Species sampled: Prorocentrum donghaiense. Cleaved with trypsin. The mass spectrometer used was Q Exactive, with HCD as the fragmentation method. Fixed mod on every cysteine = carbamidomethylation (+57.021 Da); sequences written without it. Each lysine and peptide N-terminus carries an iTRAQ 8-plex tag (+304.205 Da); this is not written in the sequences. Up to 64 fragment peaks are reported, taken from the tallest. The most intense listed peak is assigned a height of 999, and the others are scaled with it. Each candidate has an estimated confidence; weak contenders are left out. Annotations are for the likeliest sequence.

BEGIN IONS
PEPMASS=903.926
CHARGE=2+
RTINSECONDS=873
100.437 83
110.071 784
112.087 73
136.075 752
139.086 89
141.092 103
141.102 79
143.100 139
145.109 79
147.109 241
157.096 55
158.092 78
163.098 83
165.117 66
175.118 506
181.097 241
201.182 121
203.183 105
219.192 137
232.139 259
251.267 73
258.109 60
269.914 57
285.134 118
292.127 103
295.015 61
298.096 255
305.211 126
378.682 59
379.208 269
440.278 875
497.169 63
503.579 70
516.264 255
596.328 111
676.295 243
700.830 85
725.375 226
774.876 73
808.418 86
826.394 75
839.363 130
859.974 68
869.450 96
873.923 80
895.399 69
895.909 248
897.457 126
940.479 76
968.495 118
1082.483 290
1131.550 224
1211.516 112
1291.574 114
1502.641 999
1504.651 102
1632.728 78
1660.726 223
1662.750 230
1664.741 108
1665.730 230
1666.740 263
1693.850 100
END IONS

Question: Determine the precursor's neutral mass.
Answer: 1805.837 Da, which is the difference m/z − 1.00728 multiplied by 2.

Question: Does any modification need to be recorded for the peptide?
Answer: The answer is no.

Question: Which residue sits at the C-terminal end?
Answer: R (arginine).

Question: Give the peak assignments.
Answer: imm. H = 110.071, imm. R-17 = 112.087, imm. Y = 136.075, y1-17 = 158.092, y1 = 175.118, y2 = 232.139, int QE = 258.109, int HF = 285.134, int CH = 298.096, intact tag = 305.211, y3 = 379.208, a1 = 440.278, y4 = 516.264, b2 = 596.328, y5 = 676.295, b3 = 725.375, b4-18 = 808.418, y6 = 839.363, precursor-17^2+ = 895.399, b5 = 897.457, b6 = 968.495, y9 = 1082.483, b7 = 1131.550, y10 = 1211.516, b8 = 1291.574, b11 = 1632.728

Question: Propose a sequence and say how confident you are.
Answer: YQETAAYCHFGR (prob. 0.99)

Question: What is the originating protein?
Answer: methionine adenosyltransferase (PCOR1329_LOCUS9940, A0ABN9Q9A3, Prorocentrum cordatum), residues 455 to 466 (not unique: other genes encoding it, 14).